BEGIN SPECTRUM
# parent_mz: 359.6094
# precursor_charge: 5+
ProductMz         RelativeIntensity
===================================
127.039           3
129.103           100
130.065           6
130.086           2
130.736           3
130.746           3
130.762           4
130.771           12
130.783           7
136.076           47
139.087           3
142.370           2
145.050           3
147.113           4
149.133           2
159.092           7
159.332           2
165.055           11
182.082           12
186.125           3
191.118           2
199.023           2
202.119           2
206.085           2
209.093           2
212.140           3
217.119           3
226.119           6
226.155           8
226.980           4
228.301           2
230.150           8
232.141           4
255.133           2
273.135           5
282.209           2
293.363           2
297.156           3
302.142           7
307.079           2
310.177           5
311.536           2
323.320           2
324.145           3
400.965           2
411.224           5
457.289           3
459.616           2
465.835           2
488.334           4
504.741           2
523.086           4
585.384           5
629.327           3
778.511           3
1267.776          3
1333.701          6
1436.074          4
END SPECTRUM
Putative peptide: KNWHKSKKKAFTKY
P(correct): 0.90
Intensity explained: 23%
Cleavages seen: 4 of 13
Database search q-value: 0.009
Protein: Large ribosomal subunit protein uL3 (RPL3, P39023)
Location: 120-133
Residues the ladder does not order: K1-K9, A10-F11
Assigned peaks:
182.082 y1
310.177 y2
411.224 y3
629.327 y5
226.119 b2-17
136.076 immonium Y
159.092 immonium W

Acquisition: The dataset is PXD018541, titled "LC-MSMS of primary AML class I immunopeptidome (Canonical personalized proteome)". The biological material was derived from Homo sapiens. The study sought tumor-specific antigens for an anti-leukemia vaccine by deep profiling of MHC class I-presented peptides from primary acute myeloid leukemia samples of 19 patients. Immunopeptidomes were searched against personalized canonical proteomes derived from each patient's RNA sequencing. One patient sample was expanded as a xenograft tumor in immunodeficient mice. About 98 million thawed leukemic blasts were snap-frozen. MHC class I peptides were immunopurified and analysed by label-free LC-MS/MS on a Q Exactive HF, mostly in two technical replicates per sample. Conditions of this sample: material: leukemic blasts; clinical group: acute myeloid leukemia; extract: MHC class I peptides. Protease treatment was omitted before the peptides were measured. Acquisition instrument: Q Exactive HF.